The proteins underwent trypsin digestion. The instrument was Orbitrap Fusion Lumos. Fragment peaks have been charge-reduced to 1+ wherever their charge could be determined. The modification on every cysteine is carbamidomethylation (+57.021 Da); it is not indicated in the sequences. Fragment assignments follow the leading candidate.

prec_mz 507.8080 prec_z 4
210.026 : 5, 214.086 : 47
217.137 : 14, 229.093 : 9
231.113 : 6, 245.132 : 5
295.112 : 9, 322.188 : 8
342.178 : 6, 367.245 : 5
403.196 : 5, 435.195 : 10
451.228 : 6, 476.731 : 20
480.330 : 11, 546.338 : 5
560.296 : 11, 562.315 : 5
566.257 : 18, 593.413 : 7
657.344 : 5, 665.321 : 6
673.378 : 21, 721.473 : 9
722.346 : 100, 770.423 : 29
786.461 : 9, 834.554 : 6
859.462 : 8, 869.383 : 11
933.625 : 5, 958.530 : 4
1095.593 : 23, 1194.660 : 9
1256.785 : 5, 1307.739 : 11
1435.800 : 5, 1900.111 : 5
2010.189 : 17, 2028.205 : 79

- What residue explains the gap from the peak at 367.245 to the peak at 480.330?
  Observed 113.085, residue mass 113.084, matched to leucine or isoleucine (L/I).

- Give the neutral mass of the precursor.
  In daltons, 2027.203, from (m/z − 1.00728) × 4.

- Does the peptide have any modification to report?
  The answer is no.

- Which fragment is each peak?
  y4+ = 546.338, y7+ = 859.462, y8+ = 958.530, y9+ = 1095.593, y10+ = 1194.660, y11+ = 1307.739, y12+ = 1435.800, b3+ = 367.245, b4+ = 480.330, b5+ = 593.413, b6+ = 721.473, b7+ = 834.554, b8+ = 933.625, b11+ = 1256.785, precursor+ = 2028.205

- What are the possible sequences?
  RPLILQLVHVSPEDKRK (confidence 0.99)

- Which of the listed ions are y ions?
  y4, y7, y8, y9, y10, y11 and y12.